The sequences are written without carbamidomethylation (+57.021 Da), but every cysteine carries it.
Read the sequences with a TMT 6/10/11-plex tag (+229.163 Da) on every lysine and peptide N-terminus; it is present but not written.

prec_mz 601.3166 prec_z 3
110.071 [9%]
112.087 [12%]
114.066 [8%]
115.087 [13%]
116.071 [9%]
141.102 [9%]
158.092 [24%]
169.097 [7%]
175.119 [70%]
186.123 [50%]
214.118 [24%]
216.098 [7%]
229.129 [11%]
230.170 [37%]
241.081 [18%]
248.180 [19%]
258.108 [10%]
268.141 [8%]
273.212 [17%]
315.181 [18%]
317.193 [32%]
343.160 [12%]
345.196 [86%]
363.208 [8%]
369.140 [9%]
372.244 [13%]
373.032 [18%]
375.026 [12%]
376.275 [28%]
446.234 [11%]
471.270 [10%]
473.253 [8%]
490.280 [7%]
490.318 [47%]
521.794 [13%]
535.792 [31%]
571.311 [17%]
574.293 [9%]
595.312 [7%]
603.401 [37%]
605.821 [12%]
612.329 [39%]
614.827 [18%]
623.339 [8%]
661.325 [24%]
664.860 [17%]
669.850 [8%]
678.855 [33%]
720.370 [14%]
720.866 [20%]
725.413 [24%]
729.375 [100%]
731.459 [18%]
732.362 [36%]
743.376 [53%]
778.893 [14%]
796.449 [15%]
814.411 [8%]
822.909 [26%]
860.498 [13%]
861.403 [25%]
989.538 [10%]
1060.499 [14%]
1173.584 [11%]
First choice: DQRLAQEASQEAAR, 0.99
Modified residues: only the fixed ones
Chemical formula: C70[13C]4H125N24[15N]O27
Monoisotopic mass: 1800.9281 Da
Mass error: -0.1 ppm
Intensity explained: 65%
Bond coverage: 12 of 13
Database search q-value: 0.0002
Neutral mass: 1800.928 Da
Order taken from the database: A5-Q6
Assigned peaks:
110.071 [9%] <?>
112.087 [12%] <imm(R-NH3)>
114.066 [8%] <?>
115.087 [13%] <?>
116.071 [9%] <?>
141.102 [9%] <?>
158.092 [24%] <y1-NH3>
169.097 [7%] <?>
175.119 [70%] <y1>
186.123 [50%] <?>
214.118 [24%] <?>
216.098 [7%] <int SQ>
229.129 [11%] <y2-NH3>
230.170 [37%] <tag ion>
241.081 [18%] <?>
248.180 [19%] <?>
258.108 [10%] <int QE>
268.141 [8%] <?>
273.212 [17%] <?>
315.181 [18%] <b3^2>
317.193 [32%] <y3>
343.160 [12%] <?>
345.196 [86%] <b1>
363.208 [8%] <b4-NH3^2>
369.140 [9%] <?>
372.244 [13%] <?>
373.032 [18%] <?>
375.026 [12%] <?>
376.275 [28%] <?>
446.234 [11%] <y4>
471.270 [10%] <b6^2>
473.253 [8%] <b2>
490.280 [7%] <?>
490.318 [47%] <?>
521.794 [13%] <?>
535.792 [31%] <b7^2>
571.311 [17%] <b8^2>
574.293 [9%] <y5>
595.312 [7%] <p-H2O^3>
603.401 [37%] <?>
605.821 [12%] <b9-H2O^2>
612.329 [39%] <b3-NH3>
614.827 [18%] <b9^2>
623.339 [8%] <?>
661.325 [24%] <y6>
664.860 [17%] <?>
669.850 [8%] <b10-H2O^2>
678.855 [33%] <b10^2>
720.370 [14%] <y13-H2O^2>
720.866 [20%] <y13-NH3^2>
725.413 [24%] <b4-NH3>
729.375 [100%] <y13^2>
731.459 [18%] <?>
732.362 [36%] <y7>
743.376 [53%] <b11^2>
778.893 [14%] <b12^2>
796.449 [15%] <b5-NH3>
814.411 [8%] <b13^2>
822.909 [26%] <?>
860.498 [13%] <?>
861.403 [25%] <y8>
989.538 [10%] <?>
1060.499 [14%] <y10>
1173.584 [11%] <y11>

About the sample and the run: The protease used was trypsin.